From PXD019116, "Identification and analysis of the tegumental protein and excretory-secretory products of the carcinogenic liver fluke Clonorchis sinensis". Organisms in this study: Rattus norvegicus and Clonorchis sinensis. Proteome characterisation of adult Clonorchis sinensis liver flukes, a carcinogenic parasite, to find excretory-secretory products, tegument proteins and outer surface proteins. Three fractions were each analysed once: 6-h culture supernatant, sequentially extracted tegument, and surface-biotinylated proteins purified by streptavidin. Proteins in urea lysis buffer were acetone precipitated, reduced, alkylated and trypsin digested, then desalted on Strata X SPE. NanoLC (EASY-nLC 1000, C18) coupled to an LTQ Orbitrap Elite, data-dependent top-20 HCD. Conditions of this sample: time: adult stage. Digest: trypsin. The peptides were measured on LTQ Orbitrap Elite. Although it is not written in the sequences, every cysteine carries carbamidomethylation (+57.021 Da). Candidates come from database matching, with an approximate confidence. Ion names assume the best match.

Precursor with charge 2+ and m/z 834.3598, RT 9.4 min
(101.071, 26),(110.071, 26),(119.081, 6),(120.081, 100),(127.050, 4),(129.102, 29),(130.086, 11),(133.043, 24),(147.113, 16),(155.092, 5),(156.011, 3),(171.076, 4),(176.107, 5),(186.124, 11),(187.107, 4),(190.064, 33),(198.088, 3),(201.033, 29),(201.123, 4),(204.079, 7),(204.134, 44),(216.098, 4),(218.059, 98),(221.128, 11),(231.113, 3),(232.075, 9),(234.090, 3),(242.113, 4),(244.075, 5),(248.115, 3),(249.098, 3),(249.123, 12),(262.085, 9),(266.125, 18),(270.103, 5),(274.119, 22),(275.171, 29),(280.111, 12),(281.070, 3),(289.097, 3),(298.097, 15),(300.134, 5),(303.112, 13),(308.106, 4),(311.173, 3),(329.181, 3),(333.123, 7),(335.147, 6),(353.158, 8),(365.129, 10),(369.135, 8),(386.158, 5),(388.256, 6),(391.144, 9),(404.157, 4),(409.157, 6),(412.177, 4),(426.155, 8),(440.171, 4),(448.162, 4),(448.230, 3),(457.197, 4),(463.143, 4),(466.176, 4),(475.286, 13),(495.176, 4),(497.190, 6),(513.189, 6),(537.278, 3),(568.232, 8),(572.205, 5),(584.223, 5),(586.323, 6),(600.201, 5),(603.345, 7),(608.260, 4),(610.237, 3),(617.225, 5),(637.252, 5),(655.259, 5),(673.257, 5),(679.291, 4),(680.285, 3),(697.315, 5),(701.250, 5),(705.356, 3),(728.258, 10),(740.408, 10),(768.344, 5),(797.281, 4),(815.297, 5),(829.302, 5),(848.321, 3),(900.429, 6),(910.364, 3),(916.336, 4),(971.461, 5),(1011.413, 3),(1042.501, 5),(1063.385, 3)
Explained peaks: 147.113 y1+; 204.134 y2+; 275.171 y3+; 388.256 y4+; 475.286 y5+; 603.345 y6+; 740.408 y7+; 900.429 y8+; 971.461 y9+; 1042.501 y10+; 218.059 b2+; 365.129 b3+; 466.176 b4+; 129.102 y1-H2O+; 130.086 y1-NH3+; 186.124 y2-H2O+; 187.107 y2-NH3+; 586.323 y6-NH3+; 448.162 b4-H2O+; 190.064 a2+; 198.088 QS-H2O internal; 201.123 SL internal; 204.079 CA-CO internal; 216.098 QS internal; 221.128 FT-CO internal; 231.113 FT-H2O internal; 232.075 CA internal; 234.090 TC-CO internal; 244.075 TC-H2O internal; 249.123 FT internal; 262.085 TC internal; 266.125 HQ internal; 270.103 CH-CO internal; 280.111 CF-CO internal; 298.097 CH internal; 303.112 CAA internal; 308.106 CF internal; 311.173 QSL-H2O internal; 329.181 QSL internal; 333.123 TCA internal; 335.147 HQS-H2O internal; 353.158 HQS internal; 369.135 ACH internal; 391.144 CFT-H2O internal; 404.157 TCAA internal; 409.157 CFT internal; 426.155 CHQ internal; 440.171 AACH internal; 463.143 CAAC internal; 497.190 ACHQ internal; 513.189 CHQS internal; 101.071 immonium Q; 110.071 immonium H; 120.081 immonium F; 133.043 immonium C(cam)
Assignment: GCFTCAACHQSLAGK
Confidence: very high
Modified residues: only the fixed ones
Chemical formula: C67H106N22O22S3
Calculated mass: 1666.7014 Da
Precursor mass error: +2.2 ppm
Intensity explained: 76%
Cleavages seen: 13 of 14
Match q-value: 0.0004
Taxon: Clonorchis sinensis
Observed mass: 1666.705 Da